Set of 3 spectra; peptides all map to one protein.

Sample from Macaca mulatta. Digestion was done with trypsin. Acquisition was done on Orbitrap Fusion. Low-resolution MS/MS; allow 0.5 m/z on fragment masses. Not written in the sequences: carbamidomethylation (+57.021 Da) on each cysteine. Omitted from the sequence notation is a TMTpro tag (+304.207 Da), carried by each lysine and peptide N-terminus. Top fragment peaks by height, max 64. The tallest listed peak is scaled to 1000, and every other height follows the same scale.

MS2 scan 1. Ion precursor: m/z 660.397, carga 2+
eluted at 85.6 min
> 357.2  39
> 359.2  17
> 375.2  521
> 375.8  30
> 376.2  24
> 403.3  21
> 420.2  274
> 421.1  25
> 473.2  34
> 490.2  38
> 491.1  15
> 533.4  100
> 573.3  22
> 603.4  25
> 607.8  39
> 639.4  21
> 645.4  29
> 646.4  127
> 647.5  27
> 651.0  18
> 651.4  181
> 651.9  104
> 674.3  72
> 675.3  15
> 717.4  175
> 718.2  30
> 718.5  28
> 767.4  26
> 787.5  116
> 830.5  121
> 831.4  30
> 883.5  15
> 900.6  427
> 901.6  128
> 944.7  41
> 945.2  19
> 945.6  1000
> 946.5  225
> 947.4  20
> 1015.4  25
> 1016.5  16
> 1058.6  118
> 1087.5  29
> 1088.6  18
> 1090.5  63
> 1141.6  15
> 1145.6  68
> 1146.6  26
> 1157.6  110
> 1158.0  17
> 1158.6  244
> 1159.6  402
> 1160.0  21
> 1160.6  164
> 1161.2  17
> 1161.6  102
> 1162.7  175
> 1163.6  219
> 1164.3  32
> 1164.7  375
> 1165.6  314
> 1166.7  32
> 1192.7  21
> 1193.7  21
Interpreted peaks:
945.6: b_6
375.2: y_3
900.6: y_8
420.2: b_1
946.5: b_6 isotope
651.4: parent-H2O++
717.4: b_4
901.6: y_8 isotope
646.4: b_3
830.5: b_5
1058.6: b_7
787.5: y_7
533.4: b_2
674.3: y_6
1145.6: b_8
357.2: y_3-H2O
490.2: y_4
473.2: y_4-NH3
831.4: b_5 isotope
647.5: b_3 isotope
1146.6: b_8 isotope
603.4: y_5
421.1: b_1 isotope
491.1: y_4 isotope
675.3: y_6 isotope
Assignment: DILAIDISR
Probability correct: 0.99

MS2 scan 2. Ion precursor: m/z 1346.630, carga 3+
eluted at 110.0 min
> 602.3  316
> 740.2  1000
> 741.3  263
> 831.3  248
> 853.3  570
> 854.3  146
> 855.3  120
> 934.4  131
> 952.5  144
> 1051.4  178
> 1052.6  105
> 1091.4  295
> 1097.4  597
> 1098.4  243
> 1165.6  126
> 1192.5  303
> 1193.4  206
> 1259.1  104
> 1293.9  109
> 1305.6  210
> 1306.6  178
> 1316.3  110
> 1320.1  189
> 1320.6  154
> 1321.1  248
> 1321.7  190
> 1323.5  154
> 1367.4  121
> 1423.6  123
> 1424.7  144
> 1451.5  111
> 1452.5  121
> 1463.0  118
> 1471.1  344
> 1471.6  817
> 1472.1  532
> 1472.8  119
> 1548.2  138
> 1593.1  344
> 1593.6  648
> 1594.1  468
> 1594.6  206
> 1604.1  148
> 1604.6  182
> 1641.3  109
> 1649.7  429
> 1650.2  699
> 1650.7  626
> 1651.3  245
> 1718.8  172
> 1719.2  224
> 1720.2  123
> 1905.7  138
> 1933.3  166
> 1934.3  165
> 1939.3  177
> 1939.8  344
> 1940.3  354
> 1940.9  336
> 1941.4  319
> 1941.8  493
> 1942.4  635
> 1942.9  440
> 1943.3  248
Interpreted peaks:
740.2: b_3
1471.6: y_22++
1650.2: y_25++
1593.6: y_24++
1097.4: b_6
853.3: b_4
602.3: y_5
1192.5: y_10
1091.4: y_9
741.3: b_3 isotope
831.3: y_7
1098.4: b_6 isotope
1719.2: b_23++
1305.6: y_11
1193.4: y_10 isotope
1604.6: b_21++
1306.6: y_11 isotope
1323.5: b_8
854.3: b_4 isotope
1548.2: b_20++
1423.6: b_18++ or a_9
1452.5: b_9 isotope
1367.4: b_17++
1451.5: b_9
1293.9: y_19++
1259.1: y_18++
Assignment: CCDLPFPEQACCAEEEKLTFINDLCGPR
Probability correct: 0.99

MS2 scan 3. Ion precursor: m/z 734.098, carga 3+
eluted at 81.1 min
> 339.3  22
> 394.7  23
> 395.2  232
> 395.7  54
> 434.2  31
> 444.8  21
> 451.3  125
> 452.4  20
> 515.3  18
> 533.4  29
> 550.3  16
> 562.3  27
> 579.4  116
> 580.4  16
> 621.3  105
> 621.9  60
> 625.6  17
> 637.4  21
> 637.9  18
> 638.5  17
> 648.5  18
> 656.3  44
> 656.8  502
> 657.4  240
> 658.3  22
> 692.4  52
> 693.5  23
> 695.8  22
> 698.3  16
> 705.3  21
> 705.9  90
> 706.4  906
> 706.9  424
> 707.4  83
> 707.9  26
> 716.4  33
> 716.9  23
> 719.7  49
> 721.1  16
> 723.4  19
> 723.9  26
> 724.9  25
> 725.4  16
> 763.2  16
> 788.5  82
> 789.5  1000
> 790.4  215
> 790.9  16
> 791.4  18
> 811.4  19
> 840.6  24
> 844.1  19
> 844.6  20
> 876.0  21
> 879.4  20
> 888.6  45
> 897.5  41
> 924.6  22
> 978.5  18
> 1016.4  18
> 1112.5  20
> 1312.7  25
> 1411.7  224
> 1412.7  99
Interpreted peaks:
789.5: y_4
706.4: b_11++
656.8: b_10++
395.2: y_4++
1411.7: b_11
790.4: y_4 isotope
451.3: y_1
579.4: y_2
621.3: b_9++
1412.7: b_11 isotope
692.4: y_3
888.6: y_5
897.5: b_6
533.4: b_2
1312.7: b_10
693.5: y_3 isotope
444.8: y_5++
879.4: b_6-H2O
452.4: y_1 isotope
580.4: y_2 isotope
Assignment: EVGPPLSQEAVPLQK
Probability correct: 0.99

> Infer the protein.
Extracellular matrix protein 1 (ECM1, A0A5K1UPK1).

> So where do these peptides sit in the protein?
EVGPPLSQEAVPLQK (128-142), DILAIDISR (435-443), CCDLPFPEQACCAEEEKLTFINDLCGPR (476-503).

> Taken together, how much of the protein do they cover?
52 of 567 residues, which is 9%.